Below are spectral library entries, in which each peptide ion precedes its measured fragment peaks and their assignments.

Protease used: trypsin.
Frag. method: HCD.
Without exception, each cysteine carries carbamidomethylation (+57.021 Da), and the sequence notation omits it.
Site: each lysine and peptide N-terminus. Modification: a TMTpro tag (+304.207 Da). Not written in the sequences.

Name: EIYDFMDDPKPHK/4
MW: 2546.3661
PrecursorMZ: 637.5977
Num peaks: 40
104.053 23 immonium M
110.072 32 immonium H
120.081 75 immonium F
136.076 36 immonium Y
230.171 35
233.181 12
235.119 21 internal PH
279.098 9 internal YD
294.693 46 y2(2+)
305.215 43 intact tag
323.225 22
343.220 44 y3(2+)
388.288 37
405.601 16 y5(3+)
418.299 28
434.257 49 b1
451.320 83 y1
461.305 56
502.369 10 internal PK-CO
519.346 11 a2
530.365 31 internal PK
547.342 57 b2
588.378 25 y2
607.897 35 y5(2+)
615.902 16
622.353 9
645.387 9 internal DPK
685.432 66 y3
710.404 16 b3
825.431 100 b4
842.531 9
850.468 9
972.499 23 b5
1045.676 9
1057.661 8
1113.696 36
1114.696 57
1117.707 53
1118.711 81
1333.596 20 b8
Assignment confidence: very high, 99%

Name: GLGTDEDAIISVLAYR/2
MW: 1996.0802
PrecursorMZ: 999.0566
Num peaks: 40
111.057 11
175.119 53 y1
230.170 35
233.181 11
305.215 16 intact tag
362.236 42 b1
406.262 12
447.325 14 a2
475.320 25 b2
532.265 15
532.341 13 b3
620.358 25
708.403 13 y6
748.416 25 b5
805.457 35
990.545 24
992.487 23 b7
1005.610 68 y9
1006.613 74 y9 M+1
1063.523 29 b8
1120.638 13 y10
1121.640 16 y10 M+1
1176.608 14 b9
1177.612 16 b9 M+1
1249.680 31 y11
1250.682 52
1291.631 11
1365.710 12
1378.668 40
1523.779 27
1636.864 13
1693.887 12
1768.928 16
1819.936 12
1822.947 12
1823.949 16
1836.955 42
1837.953 74
1840.964 81
1841.970 100
Assignment confidence: high, 90%

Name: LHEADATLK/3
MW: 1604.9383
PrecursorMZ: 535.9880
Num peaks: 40
102.055 17 immonium E
110.072 100 immonium H
175.119 5
187.144 7
230.170 13
232.140 5
258.145 5
264.185 18
271.175 6
276.155 5
278.182 61 b2(2+)
298.103 6
305.214 19 intact tag
323.225 11
328.706 15
342.704 61 b3(2+)
376.288 6
378.222 23 b4(2+)
388.288 5
390.304 15 a1
404.283 19
417.295 5
418.299 88 b1
426.731 6 b5-H2O(2+)
435.736 91 b5(2+)
451.320 73 y1
453.173 7 internal HEAD
471.255 14 b6(2+)
512.773 14 b7-H2O(2+)
527.363 9 a2
555.358 34 b2
564.404 37 y2
665.452 21 y3
684.400 7 b3
736.489 11 y4
851.517 6 y5
870.465 7 b5
909.463 5
910.462 9
913.474 8
Assignment confidence: very high, 99%

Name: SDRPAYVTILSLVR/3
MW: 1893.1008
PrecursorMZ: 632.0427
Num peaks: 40
101.071 14
110.072 59
112.087 17 immonium R-NH3
115.087 18
120.081 56
136.076 44 immonium Y
158.093 19 y1-NH3
175.119 99 y1
201.112 12
227.870 17
230.171 28
305.214 29 intact tag
318.193 12
323.225 100
418.299 19
451.321 63
507.274 13 b2
531.384 17
563.302 12
587.387 14 y5
597.826 24 b8(2+)
622.385 24
646.346 22 b3-NH3
654.368 22 b9(2+)
694.426 41 y12(2+)
710.910 19 b10(2+)
745.420 21 b11-H2O(2+)
754.429 34 b11(2+)
758.293 19
801.405 13
801.519 36 y7
814.437 15 b5-NH3
858.976 11
860.484 24
866.987 13
867.491 51
868.994 57
900.586 20 y8
1063.645 12 y9
1231.742 68 y11
Assignment confidence: very high, 99%

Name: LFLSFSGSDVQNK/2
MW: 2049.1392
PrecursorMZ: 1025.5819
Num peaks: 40
179.170 8
214.108 14
230.171 29
232.177 12
233.180 18
285.145 12
305.215 57 intact tag
313.115 7
388.288 17
390.304 31 a1
418.299 91 b1
451.321 48 y1
537.372 12 a2
565.366 100 b2
650.456 12 a3
661.868 29
676.397 12 y3-NH3
678.452 45 b3
693.421 25 y3
747.474 9 b4-H2O
765.485 27 b4
792.490 28 y4
894.540 8 b5-H2O
907.520 8 y5
912.557 9 b5
994.552 9 y6
999.585 16 b6
1051.572 16 y7
1138.602 19 y8
1258.667 36 b9
1285.678 12 y9
1322.730 24
1357.734 10 b10
1372.703 20 y10
1485.793 19 b11
1632.850 11 y12
1872.973 8
1889.023 9
1890.016 25
1893.026 15
Assignment confidence: very high, 99%